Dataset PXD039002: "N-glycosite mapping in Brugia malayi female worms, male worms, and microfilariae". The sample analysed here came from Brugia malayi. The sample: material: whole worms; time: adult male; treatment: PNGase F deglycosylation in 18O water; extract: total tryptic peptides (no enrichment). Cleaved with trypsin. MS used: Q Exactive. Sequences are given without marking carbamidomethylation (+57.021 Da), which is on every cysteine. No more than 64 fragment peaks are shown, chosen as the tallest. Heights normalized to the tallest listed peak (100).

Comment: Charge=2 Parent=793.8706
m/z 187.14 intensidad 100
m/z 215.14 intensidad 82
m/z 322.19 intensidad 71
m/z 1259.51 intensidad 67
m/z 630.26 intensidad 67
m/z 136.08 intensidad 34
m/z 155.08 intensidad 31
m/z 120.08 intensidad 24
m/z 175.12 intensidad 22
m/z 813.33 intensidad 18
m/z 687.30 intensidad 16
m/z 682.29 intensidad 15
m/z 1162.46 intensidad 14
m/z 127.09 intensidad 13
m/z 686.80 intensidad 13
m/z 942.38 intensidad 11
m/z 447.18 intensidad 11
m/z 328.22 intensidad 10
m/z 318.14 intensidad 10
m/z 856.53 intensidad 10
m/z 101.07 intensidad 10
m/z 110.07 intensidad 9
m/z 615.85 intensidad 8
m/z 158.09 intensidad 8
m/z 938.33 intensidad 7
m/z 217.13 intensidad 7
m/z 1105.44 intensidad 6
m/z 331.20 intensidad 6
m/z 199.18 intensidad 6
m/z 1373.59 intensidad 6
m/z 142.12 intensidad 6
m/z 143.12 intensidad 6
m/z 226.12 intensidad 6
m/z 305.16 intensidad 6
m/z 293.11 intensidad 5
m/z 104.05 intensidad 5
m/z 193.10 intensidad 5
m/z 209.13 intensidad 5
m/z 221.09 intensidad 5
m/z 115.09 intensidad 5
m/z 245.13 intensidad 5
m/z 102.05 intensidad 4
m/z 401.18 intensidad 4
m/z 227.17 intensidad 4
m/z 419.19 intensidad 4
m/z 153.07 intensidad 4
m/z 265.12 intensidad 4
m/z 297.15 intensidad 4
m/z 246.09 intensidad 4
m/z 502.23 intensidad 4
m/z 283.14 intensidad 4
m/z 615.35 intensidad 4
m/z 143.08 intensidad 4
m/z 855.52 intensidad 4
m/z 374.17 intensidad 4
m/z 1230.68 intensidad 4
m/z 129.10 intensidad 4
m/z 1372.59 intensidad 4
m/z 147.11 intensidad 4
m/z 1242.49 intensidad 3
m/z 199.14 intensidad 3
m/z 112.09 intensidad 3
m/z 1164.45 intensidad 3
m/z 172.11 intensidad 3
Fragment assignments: 175.12 -> y1 +R, 322.19 -> y2 +F, 682.29 -> y6, 813.33 -> y7 +M, 942.38 -> y8 +E, 1105.44 -> y9 +Y, 1162.46 -> y10 +G, 1259.51 -> y11 +P, 630.26 -> y11^2, 1372.59 -> y12 +I, 686.80 -> y12^2, 215.14 -> b2 +TI, 328.22 -> b3 +I, 158.09 -> y1-NH3, 305.16 -> y2-NH3, 1242.49 -> y11-NH3, 187.14 -> a2, 127.09 -> internal PG-CO, 155.08 -> internal PG, 193.10 -> internal GY-CO, 199.18 -> internal II-CO, 221.09 -> internal GY, 227.17 -> internal II, 246.09 -> internal MGG, 265.12 -> internal YE-CO, 293.11 -> internal YE, 318.14 -> internal PGY, 447.18 -> internal PGYE, 102.05 -> imm E, 104.05 -> imm M, 112.09 -> imm R-NH3, 120.08 -> imm F, 136.08 -> imm Y, 687.30 -> y12^2 iso1, 1373.59 -> y12 iso1
Call: TIIPGYEMGGMDFR (99%)
Modified residues: none
Calculated monoisotopic mass: 1585.7269 Da
Precursor error: -0.2 ppm
Intensity explained: 83%
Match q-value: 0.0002
From protein: BMA-PQN-22 (Bma-pqn-22, A0A4E9ETY6)
Protein positions: 169-182
Species: Brugia malayi
Observed mass: 1585.727 Da